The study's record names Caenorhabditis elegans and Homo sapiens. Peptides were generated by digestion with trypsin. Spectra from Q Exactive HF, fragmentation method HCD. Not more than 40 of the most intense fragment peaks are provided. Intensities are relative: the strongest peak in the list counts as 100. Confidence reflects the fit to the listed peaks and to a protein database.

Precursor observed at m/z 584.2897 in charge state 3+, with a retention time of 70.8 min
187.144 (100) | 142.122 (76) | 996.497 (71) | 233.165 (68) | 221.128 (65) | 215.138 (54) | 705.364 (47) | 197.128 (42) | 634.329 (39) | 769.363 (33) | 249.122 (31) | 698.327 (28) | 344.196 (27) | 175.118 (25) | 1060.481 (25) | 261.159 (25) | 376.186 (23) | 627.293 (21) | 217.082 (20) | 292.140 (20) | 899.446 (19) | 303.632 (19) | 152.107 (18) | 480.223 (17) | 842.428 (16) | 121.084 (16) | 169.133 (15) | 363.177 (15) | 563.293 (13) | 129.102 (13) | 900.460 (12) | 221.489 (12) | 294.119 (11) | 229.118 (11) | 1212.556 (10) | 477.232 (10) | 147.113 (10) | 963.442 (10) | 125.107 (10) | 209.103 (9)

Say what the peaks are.
175.118,y1
480.223,y4
627.293,y5
698.327,y6
769.363,y7
963.442,y9
215.138,b2
563.293,y5-CH4SO
634.329,y6-CH4SO
705.364,y7-CH4SO
842.428,y8-CH4SO
899.446,y9-CH4SO
996.497,y10-CH4SO
197.128,b2-H2O
344.196,b3-H2O
187.144,a2
292.140,PGH internal
363.177,PGHA internal
376.186,FLD internal
477.232,TFLD internal

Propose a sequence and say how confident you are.
ITFLDTPGHAAFSAM(ox)R
Posterior probability: 0.99

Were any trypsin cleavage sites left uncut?
No.

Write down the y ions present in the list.
y1, y4, y5, y6, y7 and y9.